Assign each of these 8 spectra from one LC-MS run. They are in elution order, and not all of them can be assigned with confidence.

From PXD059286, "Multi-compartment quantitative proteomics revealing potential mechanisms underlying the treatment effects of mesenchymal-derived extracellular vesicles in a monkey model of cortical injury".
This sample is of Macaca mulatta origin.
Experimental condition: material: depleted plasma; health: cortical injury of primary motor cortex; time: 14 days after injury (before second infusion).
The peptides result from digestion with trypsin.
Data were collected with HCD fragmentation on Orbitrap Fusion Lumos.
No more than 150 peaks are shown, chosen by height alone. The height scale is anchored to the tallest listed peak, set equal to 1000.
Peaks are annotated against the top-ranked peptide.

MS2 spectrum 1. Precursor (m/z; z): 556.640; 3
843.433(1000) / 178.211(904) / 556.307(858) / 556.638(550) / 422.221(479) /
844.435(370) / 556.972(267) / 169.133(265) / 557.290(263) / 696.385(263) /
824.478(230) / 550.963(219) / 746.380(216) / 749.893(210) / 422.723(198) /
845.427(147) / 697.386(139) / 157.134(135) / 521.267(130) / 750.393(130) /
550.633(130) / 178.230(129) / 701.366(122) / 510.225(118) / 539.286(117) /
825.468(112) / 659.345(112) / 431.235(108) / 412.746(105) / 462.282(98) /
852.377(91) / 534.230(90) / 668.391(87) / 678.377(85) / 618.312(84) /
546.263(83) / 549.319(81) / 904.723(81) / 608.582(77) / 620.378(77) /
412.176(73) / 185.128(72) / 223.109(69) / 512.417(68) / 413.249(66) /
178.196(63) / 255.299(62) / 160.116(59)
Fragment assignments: 843.433 y7, 556.307 precursor+++, 556.638 precursor+++ isotope, 422.221 y7++, 844.435 y7 isotope, 556.972 precursor+++ 2nd isotope, 824.478 b7, 550.963 precursor-NH3+++ isotope, 746.380 y6, 422.723 y7++ isotope, 550.633 precursor-NH3+++, 412.746 b7++, 618.312 y5, 413.249 b7++ isotope
Rank 1: KKEQGPRPQQQQSK via the M+1 peak
Match probability: 25%
Other candidates: GRPPPTVTWRKDEK via the M+1 peak (confidence 20%)
Measured neutral mass: 1666.898 Da (M+1 peak)

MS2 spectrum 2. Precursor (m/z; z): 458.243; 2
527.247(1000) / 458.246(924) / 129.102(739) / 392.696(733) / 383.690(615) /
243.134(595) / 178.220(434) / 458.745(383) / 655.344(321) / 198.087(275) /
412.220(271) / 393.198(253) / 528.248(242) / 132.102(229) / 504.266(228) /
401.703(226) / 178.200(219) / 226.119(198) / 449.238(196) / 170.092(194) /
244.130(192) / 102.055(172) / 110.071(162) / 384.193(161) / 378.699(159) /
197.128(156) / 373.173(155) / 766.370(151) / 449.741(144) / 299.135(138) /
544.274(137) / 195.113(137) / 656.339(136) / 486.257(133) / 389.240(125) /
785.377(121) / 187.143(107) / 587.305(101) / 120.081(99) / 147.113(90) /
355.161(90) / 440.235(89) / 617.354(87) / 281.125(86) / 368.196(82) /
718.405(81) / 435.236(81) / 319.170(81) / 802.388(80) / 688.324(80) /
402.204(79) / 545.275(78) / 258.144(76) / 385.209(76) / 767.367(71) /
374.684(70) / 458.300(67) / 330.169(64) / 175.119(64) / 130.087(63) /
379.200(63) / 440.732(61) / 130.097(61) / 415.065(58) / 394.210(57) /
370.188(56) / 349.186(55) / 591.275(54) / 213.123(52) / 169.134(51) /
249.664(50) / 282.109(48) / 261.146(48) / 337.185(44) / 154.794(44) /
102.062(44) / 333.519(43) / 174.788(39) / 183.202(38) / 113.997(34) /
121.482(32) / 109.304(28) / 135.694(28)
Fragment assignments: 527.247 b5, 458.246 precursor++, 392.696 b7++, 383.690 b7-H2O++, 243.134 y2-H2O, 458.745 precursor++ isotope, 655.344 b6, 198.087 b2, 412.220 b4, 393.198 b7++ isotope, 528.248 b5 isotope, 132.102 y1, 504.266 y4, 449.238 precursor-H2O++, 170.092 a2, 244.130 internal DK, 102.055 Imm-E, 384.193 b7-H2O++ isotope, 373.173 internal DKE, 766.370 b7-H2O, 449.741 precursor-H2O++ isotope, 299.135 b3, 486.257 y4-H2O, 389.240 y3, 355.161 internal DKE-H2O, 617.354 y5, 281.125 b3-H2O, 718.405 y6, 319.170 b6-H2O++, 258.144 internal KE, 385.209 y7-H2O++, 767.367 b7-H2O isotope, 330.169 internal TLD, 394.210 y7++, 282.109 b3-NH3, 261.146 y2
Rank 1: QS[Dehydrated]TLDKEL
Match probability: 75%
Other candidates: QST[Dehydrated]LDKEL (confidence 5%)
Measured neutral mass: 914.471 Da

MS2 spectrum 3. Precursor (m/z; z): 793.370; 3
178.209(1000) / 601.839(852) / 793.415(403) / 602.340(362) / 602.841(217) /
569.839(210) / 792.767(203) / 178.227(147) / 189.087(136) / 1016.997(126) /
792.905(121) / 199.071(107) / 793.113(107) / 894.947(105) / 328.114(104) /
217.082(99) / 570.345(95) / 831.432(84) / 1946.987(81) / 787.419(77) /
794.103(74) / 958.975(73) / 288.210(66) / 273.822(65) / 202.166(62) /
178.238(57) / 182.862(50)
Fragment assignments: 601.839 y10++, 602.340 y10++ isotope, 602.841 y10++ 2nd isotope, 569.839 y10-CH4SO++, 189.087 a2, 199.071 b2-H2O, 894.947 y15++, 328.114 b3-H2O, 217.082 b2, 570.345 y10-CH4SO++ isotope, 958.975 y16++
Rank 1: DTEDQEDQVDPRLIDGKM[Oxidation]TR via the M+1 peak
Match probability: 55%
Other candidates: none found
Measured neutral mass: 2377.088 Da (M+1 peak)

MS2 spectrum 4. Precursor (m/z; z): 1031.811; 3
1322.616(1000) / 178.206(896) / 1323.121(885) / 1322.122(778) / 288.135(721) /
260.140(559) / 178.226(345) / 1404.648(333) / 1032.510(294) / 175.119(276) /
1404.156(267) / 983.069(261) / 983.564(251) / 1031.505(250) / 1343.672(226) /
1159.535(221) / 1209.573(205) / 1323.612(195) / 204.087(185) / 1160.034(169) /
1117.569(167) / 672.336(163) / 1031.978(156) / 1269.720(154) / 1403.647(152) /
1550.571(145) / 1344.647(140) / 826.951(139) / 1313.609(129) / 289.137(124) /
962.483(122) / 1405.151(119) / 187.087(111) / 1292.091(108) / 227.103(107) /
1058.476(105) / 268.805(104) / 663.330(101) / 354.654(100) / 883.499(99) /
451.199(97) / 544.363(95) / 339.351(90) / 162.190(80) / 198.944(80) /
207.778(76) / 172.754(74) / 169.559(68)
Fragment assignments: 1322.616 y22++ isotope, 1323.121 y22++ 2nd isotope, 1322.122 y22++, 288.135 b2, 260.140 a2, 1404.648 y23++ 2nd isotope, 175.119 y1, 1404.156 y23++ isotope, 1343.672 y12, 1159.535 y19++, 1323.612 y22++ 3rd isotope, 1160.034 y19++ isotope, 1117.569 y10, 672.336 y12++, 1403.647 y23++, 1313.609 y22-NH3++, 289.137 b2 isotope, 1405.151 y23++ 3rd isotope, 227.103 internal PE, 663.330 y12-H2O++, 883.499 y8-NH3, 451.199 b3, 544.363 y5
Rank 1: TWYPEVPRC[Carbamidomethyl]EW[Oxidation]ETPEGC[Carbamidomethyl]EQVLAGKR
Match probability: 35%
Other candidates: TWYPEVP[Oxidation]RC[Carbamidomethyl]EWETPEGC[Carbamidomethyl]EQVLAGKR (confidence 5%)
Measured neutral mass: 3092.411 Da

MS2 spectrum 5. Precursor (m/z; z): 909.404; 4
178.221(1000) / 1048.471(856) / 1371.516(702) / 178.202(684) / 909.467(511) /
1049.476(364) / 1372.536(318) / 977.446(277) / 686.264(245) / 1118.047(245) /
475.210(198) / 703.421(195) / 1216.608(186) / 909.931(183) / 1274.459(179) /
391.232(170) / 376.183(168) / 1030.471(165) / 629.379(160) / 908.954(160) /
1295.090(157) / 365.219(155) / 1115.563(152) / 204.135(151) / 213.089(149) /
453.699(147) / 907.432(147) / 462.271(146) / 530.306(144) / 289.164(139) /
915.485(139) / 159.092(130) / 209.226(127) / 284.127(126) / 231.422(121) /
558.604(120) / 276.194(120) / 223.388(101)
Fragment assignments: 1048.471 b11, 1371.516 y12, 1049.476 b11 isotope, 977.446 b10, 686.264 y12++, 1274.459 y11, 391.232 internal PPPV, 376.183 y4, 1030.471 b11-H2O, 365.219 internal PPVA, 204.135 y2, 453.699 b9++, 462.271 internal PPPVA
Rank 1: KC[Carbamidomethyl]SGTEGSVAAPPPVAQLPDAETPSEEDC[Carbamidomethyl]MFGN[Deamidated]GK
Match probability: 60%
Other candidates: none found
Measured neutral mass: 3633.587 Da

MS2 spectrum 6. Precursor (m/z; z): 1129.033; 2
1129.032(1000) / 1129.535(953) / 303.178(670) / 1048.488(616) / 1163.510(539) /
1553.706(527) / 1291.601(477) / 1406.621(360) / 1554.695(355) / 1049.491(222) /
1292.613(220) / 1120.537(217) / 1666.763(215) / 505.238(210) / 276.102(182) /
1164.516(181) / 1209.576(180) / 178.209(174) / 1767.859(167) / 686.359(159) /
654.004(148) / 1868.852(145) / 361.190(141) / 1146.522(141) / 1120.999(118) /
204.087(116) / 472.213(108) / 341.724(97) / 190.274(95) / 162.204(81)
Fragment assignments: 1129.032 precursor++, 1129.535 precursor++ isotope, 303.178 y2, 1048.488 y10, 1163.510 y11, 1553.706 y14, 1291.601 y12, 1406.621 y13, 1049.491 y10 isotope, 1292.613 y12 isotope, 1120.537 precursor-NH3++, 1666.763 y15, 505.238 y4, 276.102 b3, 1164.516 y11 isotope, 1209.576 b11, 1767.859 y16, 686.359 b7-H2O, 1868.852 y17, 472.213 b5-H2O
Rank 1: SMGITTLFDKN[Deamidated]GNMAGISDQR
Match probability: 99%
Other candidates: none found
Share of listed intensity explained: 83%; Measured neutral mass: 2256.051 Da

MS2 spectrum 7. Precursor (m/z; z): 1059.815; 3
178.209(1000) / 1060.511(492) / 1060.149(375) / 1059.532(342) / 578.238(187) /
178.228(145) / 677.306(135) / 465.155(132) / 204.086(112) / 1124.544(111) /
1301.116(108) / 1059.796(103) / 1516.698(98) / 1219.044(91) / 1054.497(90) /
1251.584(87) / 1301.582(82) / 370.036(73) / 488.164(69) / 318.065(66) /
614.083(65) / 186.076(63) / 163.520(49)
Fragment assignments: 578.238 b5, 677.306 b6, 465.155 b4, 1516.698 y13
Rank 1: C[Pyro-carbamidomethyl]SPHLVLSALM[Oxidation]SDNHGATYAFSGTHYWR
Match probability: 35%
Other candidates: none found
Measured neutral mass: 3176.423 Da

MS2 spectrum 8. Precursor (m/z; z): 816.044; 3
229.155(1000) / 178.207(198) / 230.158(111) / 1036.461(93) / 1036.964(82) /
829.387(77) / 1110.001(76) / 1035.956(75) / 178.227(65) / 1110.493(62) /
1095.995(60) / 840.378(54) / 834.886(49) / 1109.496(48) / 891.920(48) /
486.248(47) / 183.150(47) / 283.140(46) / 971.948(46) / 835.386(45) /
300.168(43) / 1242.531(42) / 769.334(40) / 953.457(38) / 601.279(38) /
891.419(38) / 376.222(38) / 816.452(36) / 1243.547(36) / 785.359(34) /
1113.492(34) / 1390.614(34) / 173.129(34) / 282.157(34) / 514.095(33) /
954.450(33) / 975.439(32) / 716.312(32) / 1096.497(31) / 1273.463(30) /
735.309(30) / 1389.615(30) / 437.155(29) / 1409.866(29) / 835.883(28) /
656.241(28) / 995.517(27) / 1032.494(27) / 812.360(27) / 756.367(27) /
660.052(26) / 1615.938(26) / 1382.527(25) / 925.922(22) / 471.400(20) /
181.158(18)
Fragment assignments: 229.155 y2, 230.158 y2 isotope, 1036.461 b18++ isotope, 1036.964 b18++ 2nd isotope, 829.387 b7, 1110.001 b19++ isotope, 1035.956 b18++, 1110.493 b19++ 2nd isotope, 834.886 b15++, 1109.496 b19++, 891.920 b16++ isotope, 486.248 b4, 283.140 b3-NH3, 971.948 y17-H2O++, 835.386 b15++ isotope, 300.168 b3, 1242.531 b11-H2O, 601.279 b5, 891.419 b16++, 376.222 y3, 282.157 b3-H2O, 716.312 b6, 835.883 b15++ 2nd isotope, 812.360 b7-NH3
Rank 1: NGKWN[Deamidated]DIPC[Carbamidomethyl]SSSHLALC[Carbamidomethyl]EFPI
Match probability: 90%
Other candidates: none found
Share of listed intensity explained: 64%; Measured neutral mass: 2445.110 Da